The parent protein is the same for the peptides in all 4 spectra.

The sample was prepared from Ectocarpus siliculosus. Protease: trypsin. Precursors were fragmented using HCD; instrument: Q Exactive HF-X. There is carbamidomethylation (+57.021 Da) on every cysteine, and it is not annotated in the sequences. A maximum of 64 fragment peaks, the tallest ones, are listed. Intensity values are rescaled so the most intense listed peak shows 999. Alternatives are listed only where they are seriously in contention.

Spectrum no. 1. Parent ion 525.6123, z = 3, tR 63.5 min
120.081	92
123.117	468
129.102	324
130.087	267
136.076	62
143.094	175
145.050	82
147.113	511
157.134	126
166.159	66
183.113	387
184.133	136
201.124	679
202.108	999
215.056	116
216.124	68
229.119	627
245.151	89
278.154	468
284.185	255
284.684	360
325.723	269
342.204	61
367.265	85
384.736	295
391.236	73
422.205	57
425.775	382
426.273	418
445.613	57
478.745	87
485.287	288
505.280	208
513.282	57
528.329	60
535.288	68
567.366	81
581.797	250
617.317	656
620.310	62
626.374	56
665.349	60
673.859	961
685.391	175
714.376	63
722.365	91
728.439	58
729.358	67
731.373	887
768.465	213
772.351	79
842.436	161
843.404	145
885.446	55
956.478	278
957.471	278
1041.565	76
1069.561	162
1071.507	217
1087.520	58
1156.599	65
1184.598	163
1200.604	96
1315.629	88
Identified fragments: [(129.10, "y1-H2O+"), (130.09, "y1-NH3+"), (147.11, "y1+"), (201.12, "a2+"), (229.12, "b2+"), (278.15, "y2+"), (342.20, "b3+"), (391.24, "y3+"), (505.28, "y4+"), (581.80, "y10++"), (617.32, "y11++"), (620.31, "y5+"), (665.35, "y12-NH3++"), (673.86, "y12++"), (722.37, "y13-H2O++"), (731.37, "y13++"), (1156.60, "a11+"), (1184.60, "b11+")]
Potential peptides:
1. LDLAGRDLTDNLMK: very high, 98%

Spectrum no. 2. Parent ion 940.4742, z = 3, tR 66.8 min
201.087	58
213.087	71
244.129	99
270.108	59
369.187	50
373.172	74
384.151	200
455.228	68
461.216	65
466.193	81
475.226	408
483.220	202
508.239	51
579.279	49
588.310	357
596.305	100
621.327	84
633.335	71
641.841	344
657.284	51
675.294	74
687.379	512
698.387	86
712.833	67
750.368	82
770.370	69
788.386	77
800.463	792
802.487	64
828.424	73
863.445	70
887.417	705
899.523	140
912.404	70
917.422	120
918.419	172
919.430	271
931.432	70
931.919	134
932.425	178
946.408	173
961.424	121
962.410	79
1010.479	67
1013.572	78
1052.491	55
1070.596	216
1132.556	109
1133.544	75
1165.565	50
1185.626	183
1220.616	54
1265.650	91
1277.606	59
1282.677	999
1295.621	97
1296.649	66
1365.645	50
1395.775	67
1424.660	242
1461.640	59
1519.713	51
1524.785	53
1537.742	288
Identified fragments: [(201.09, "int AE"), (213.09, "int PD"), (244.13, "b3+"), (270.11, "int PDG"), (373.17, "b4+"), (384.15, "int PDGN"), (475.23, "y4+"), (483.22, "int PDGNV"), (508.24, "int EKSY"), (588.31, "y5+"), (596.31, "int PDGNVI"), (633.34, "y12-NH3++"), (641.84, "y12++"), (657.28, "b7-H2O+"), (675.29, "b7+"), (687.38, "y6+"), (698.39, "y13++"), (712.83, "b13++"), (770.37, "b8-H2O+"), (788.39, "b8+"), (800.46, "y7+"), (899.52, "y8+"), (917.42, "b9+"), (1010.48, "b19++"), (1013.57, "y9+"), (1070.60, "y10+"), (1132.56, "b11+"), (1185.63, "y11+"), (1265.65, "y12-NH3+"), (1277.61, "b12-H2O+"), (1282.68, "y12+"), (1295.62, "b12+"), (1395.78, "y13+"), (1424.66, "b13+"), (1519.71, "b14-H2O+"), (1537.74, "b14+")]
Potential peptides:
1. TAAESSQLEKSYELPDGNVIVIGNER: very high, 99%

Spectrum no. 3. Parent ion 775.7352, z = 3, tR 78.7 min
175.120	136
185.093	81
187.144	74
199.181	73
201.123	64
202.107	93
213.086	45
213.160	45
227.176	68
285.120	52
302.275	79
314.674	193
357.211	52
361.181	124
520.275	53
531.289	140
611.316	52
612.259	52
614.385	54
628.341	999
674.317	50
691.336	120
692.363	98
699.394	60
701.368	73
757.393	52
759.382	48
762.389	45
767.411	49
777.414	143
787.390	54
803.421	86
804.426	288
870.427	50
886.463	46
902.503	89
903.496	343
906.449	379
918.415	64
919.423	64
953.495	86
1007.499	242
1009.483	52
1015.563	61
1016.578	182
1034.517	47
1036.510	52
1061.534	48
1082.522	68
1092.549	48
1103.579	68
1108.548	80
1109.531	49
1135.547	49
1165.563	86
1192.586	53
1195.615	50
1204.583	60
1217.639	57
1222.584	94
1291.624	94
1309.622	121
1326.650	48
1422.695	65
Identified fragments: [(175.12, "y1+"), (201.12, "int LS"), (213.16, "int IV"), (314.67, "y6++"), (357.21, "b3+"), (361.18, "y3+"), (520.28, "b4+"), (531.29, "y5+"), (611.32, "y6-NH3+"), (628.34, "y6+"), (674.32, "b6-NH3+"), (691.34, "b6+"), (701.37, "b14-H2O++"), (757.39, "y7-H2O+"), (787.39, "b7-NH3+"), (804.43, "b7+"), (886.46, "b8-NH3+"), (903.50, "b8+"), (906.45, "y8+"), (1007.50, "y9+"), (1016.58, "b9+"), (1108.55, "y10+"), (1165.56, "y11+"), (1204.58, "y12-H2O+"), (1217.64, "b12+"), (1222.58, "y12+"), (1291.62, "y13-H2O+"), (1309.62, "y13+"), (1422.70, "y14+")]
Potential peptides:
1. KDLYGNIVLSGGTTMFPGIGER: very high, 98%

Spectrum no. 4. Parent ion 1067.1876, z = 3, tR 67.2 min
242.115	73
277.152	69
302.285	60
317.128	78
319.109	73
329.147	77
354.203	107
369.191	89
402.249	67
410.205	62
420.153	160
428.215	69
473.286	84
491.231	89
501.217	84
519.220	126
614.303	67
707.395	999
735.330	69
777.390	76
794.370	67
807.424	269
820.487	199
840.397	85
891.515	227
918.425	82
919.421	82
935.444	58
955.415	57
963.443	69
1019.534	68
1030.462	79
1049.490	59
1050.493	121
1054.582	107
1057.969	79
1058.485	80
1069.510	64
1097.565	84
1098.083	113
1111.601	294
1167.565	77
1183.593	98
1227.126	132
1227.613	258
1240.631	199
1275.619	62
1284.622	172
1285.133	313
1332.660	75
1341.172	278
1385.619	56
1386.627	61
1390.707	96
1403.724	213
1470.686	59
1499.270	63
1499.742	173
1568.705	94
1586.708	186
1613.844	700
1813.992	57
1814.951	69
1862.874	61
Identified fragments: [(242.12, "b3-H2O+"), (317.13, "int GCV"), (319.11, "int TGC"), (329.15, "int GDGV"), (354.20, "y6++"), (402.25, "y3+"), (420.15, "b4+"), (473.29, "y4+"), (491.23, "a5+"), (501.22, "b5-H2O+"), (519.22, "b5+"), (614.30, "b6-H2O+"), (707.40, "y6+"), (735.33, "b15-H2O++"), (807.42, "y14++"), (820.49, "y7+"), (891.52, "y8+"), (1019.53, "y18++"), (1054.58, "y9+"), (1097.57, "y20++"), (1111.60, "y10+"), (1183.59, "y22++"), (1227.13, "y23++"), (1240.63, "y11+"), (1275.62, "y24-H2O++"), (1284.62, "y24++"), (1285.13, "y24++ isotope"), (1332.66, "y25-NH3++"), (1341.17, "y25++"), (1390.71, "y26++"), (1403.72, "y12+"), (1499.74, "y13-NH3+"), (1568.71, "b16-H2O+"), (1586.71, "b16+"), (1613.84, "y14+"), (1813.99, "y16+")]
Potential peptides:
1. TTGCVLDSGDGVSHTVPIYEGYALPHAINR: very high, 99%

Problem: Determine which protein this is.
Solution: Actin (ACT1, D7FQK6).

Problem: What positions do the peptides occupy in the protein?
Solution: TTGCVLDSGDGVSHTVPIYEGYALPHAINR (149-178), LDLAGRDLTDNLMK (179-192), TAAESSQLEKSYELPDGNVIVIGNER (230-255), KDLYGNIVLSGGTTMFPGIGER (292-313).

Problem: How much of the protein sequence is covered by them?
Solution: 92 of 376 residues, which is 24%.